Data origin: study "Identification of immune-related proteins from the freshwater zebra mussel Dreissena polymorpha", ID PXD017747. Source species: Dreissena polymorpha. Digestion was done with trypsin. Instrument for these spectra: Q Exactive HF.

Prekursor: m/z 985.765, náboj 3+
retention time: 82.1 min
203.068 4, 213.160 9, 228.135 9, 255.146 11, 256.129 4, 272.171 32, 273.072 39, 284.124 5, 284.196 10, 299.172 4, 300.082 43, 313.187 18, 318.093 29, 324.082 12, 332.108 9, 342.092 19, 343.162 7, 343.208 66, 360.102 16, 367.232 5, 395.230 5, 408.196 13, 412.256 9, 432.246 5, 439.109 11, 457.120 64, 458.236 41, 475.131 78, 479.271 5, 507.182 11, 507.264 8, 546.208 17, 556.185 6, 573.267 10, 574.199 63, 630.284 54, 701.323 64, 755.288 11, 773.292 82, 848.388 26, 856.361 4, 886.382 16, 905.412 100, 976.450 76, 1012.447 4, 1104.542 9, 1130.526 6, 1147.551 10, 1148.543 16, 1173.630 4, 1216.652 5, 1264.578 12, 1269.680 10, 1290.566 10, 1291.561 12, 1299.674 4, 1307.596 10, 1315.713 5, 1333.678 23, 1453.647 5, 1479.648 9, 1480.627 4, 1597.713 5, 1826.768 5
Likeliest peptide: (ac)-C(cam)DDEVAALVVDNGSGM(ox)C(cam)KAGFAGDDAPR (confidence 0.90)
Modifications: acetylation on the N-terminus, carbamidomethylation on C1, oxidation on M16 and carbamidomethylation on C17; Calculated mass: 2954.2481 Da; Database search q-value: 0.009; Protein: Actin (DPMN_146333, A0A9D4F5N1); Residues: 2-29; Order taken from the database: C1-M16, P27-R28
Marked peaks:
203.068 4 <n/a>, 213.160 9 <n/a>, 228.135 9 <n/a>, 255.146 11 <y2-17>, 256.129 4 <n/a>, 272.171 32 <y2>, 273.072 39 <n/a>, 284.124 5 <internal DAP>, 284.196 10 <internal ALV>, 299.172 4 <n/a>, 300.082 43 <n/a>, 313.187 18 <n/a>, 318.093 29 <n/a>, 324.082 12 <n/a>, 332.108 9 <n/a>, 342.092 19 <internal DDE-18>, 343.162 7 <n/a>, 343.208 66 <y3>, 360.102 16 <internal DDE>, 367.232 5 <n/a>, 395.230 5 <n/a>, 408.196 13 <n/a>, 412.256 9 <n/a>, 432.246 5 <n/a>, 439.109 11 <n/a>, 457.120 64 <n/a>, 458.236 41 <y4>, 475.131 78 <n/a>, 479.271 5 <n/a>, 507.182 11 <n/a>, 507.264 8 <n/a>, 546.208 17 <n/a>, 556.185 6 <n/a>, 573.267 10 <y5>, 574.199 63 <n/a>, 630.284 54 <y6>, 701.323 64 <y7>, 755.288 11 <n/a>, 773.292 82 <n/a>, 848.388 26 <y8>, 856.361 4 <n/a>, 886.382 16 <n/a>, 905.412 100 <y9>, 976.450 76 <y10>, 1012.447 4 <n/a>, 1104.542 9 <y11>, 1130.526 6 <n/a>, 1147.551 10 <n/a>, 1148.543 16 <n/a>, 1173.630 4 <n/a>, 1216.652 5 <n/a>, 1264.578 12 <y12>, 1269.680 10 <n/a>, 1290.566 10 <n/a>, 1291.561 12 <n/a>, 1299.674 4 <n/a>, 1307.596 10 <n/a>, 1315.713 5 <n/a>, 1333.678 23 <n/a>, 1453.647 5 <n/a>, 1479.648 9 <n/a>, 1480.627 4 <n/a>, 1597.713 5 <n/a>, 1826.768 5 <n/a>